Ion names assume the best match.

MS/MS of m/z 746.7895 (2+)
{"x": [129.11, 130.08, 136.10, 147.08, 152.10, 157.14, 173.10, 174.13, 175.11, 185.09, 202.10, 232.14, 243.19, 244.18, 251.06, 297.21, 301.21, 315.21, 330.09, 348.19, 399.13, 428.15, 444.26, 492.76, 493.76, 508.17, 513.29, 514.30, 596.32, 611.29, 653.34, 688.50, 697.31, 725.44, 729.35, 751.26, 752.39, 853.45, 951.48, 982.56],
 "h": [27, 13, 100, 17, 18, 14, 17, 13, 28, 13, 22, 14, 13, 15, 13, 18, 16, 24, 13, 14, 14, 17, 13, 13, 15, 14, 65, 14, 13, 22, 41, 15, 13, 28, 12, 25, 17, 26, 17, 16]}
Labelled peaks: {"y1": 175.11, "y2": 232.14, "y3": 399.13, "y5": 611.29, "b2": 202.10, "b3": 315.21, "b4": 444.26, "y1-18": 157.14, "y3-98": 301.21, "y5-98": 513.29, "y7-98": 751.26, "y9-98": 951.48, "b2-17": 185.09, "b3-18": 297.21}
Candidates: {"NSLETVGT(ph)PDS(ph)GR": 0.60, "NSLET(ph)VGTPDS(ph)GR": 0.35}
The doubt is over which residue is modified.
Protein match: Synaptotagmin-7 (Syt7, Q9R0N7) | Protein positions: 51-63 | Species: Mus musculus | Neutral mass: 1491.564 Da

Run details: Derived from Mus musculus. The mass spectrometer used for acquisition was Orbitrap Fusion Lumos. Expect fragment mass errors of up to 0.5 m/z.